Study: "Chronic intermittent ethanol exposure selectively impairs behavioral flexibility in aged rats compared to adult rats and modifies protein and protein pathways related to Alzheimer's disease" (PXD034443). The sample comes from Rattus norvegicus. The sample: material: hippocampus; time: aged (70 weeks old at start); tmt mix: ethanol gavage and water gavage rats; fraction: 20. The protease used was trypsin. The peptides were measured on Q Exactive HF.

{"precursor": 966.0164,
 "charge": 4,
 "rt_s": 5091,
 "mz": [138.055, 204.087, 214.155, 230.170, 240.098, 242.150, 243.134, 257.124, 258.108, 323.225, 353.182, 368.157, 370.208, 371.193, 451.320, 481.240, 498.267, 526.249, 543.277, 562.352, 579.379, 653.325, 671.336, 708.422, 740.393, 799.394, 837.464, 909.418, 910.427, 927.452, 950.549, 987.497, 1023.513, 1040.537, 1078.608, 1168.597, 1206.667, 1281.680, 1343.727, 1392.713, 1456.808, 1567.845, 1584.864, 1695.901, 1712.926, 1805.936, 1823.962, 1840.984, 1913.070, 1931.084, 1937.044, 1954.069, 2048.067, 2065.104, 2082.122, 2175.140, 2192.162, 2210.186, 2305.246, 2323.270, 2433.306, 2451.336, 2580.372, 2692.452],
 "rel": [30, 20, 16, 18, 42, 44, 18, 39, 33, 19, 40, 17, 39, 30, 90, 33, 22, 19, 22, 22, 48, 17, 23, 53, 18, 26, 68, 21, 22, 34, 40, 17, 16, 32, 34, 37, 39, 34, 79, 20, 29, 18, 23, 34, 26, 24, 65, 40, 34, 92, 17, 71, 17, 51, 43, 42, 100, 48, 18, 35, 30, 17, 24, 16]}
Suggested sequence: QETLAQQQLQLEQIQQLQQQLHQQLEEQK[TMTpro] 98%
Modifications: a TMTpro tag on K29
Formula: C159[13C]7H275N47[15N]2O56
Monoisotopic mass: 3860.0353 Da
Precursor error: +0.3 ppm
Share of listed intensity explained: 81%
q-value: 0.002
Neutral mass: 3860.036 Da
Assigned peaks: 214.155 -> int QL-CO; 240.098 -> b2-H2O; 242.150 -> int QL; 243.134 -> int LE; 257.124 -> int QQ; 258.108 -> b2; 353.182 -> int QLE-H2O; 370.208 -> int QQL; 371.193 -> int QLE; 451.320 -> y1; 498.267 -> int QQQL; 526.249 -> b5-NH3; 543.277 -> b5; 562.352 -> y2-NH3; 579.379 -> y2; 653.325 -> b6-H2O; 671.336 -> b6; 708.422 -> y3; 799.394 -> b7; 837.464 -> y4; 910.427 -> b8-NH3; 927.452 -> b8; 950.549 -> y5; 1023.513 -> b9-NH3; 1040.537 -> b9; 1078.608 -> y6; 1168.597 -> b10; 1206.667 -> y7; 1281.680 -> b11; 1343.727 -> y8; 1392.713 -> b12-H2O; 1456.808 -> y9; 1567.845 -> y10-NH3; 1584.864 -> y10; 1695.901 -> y11-NH3; 1712.926 -> y11; 1823.962 -> y12-NH3; 1840.984 -> y12; 1937.044 -> y13-NH3; 1954.069 -> y13; 2065.104 -> y14-NH3; 2082.122 -> y14; 2192.162 -> y15-H2O; 2210.186 -> y15; 2305.246 -> y16-H2O; 2323.270 -> y16; 2433.306 -> y17-H2O; 2451.336 -> y17; 2580.372 -> y18